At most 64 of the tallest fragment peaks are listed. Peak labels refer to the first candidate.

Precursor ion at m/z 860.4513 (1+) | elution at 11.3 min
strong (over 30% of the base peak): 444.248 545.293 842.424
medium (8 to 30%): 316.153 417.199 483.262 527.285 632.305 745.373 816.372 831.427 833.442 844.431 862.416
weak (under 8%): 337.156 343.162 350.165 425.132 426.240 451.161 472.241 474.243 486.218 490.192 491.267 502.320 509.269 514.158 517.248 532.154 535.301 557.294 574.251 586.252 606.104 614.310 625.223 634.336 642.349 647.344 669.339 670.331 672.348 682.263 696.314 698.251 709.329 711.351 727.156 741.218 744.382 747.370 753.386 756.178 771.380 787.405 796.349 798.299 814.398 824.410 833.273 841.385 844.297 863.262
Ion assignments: 417.20 [y4], 316.15 [b3 +EVS], 444.25 [b4 +K], 545.29 [b5 +T], 642.35 [b6 +P], 771.38 [b7 +E], 614.31 [y6-H2O], 426.24 [b4-H2O], 527.29 [b5-H2O], 753.39 [b7-H2O], 842.42 [precursor-H2O]
Hits:
1. EVSKTPEA, 0.99
Modifications: none; Share of listed intensity explained: 48%; Observed mass: 859.444 Da

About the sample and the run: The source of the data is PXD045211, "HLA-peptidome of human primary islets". The sample was sourced from Homo sapiens. No digest: the peptides were measured without adding a protease. Note that the instrument was timsTOF SCP.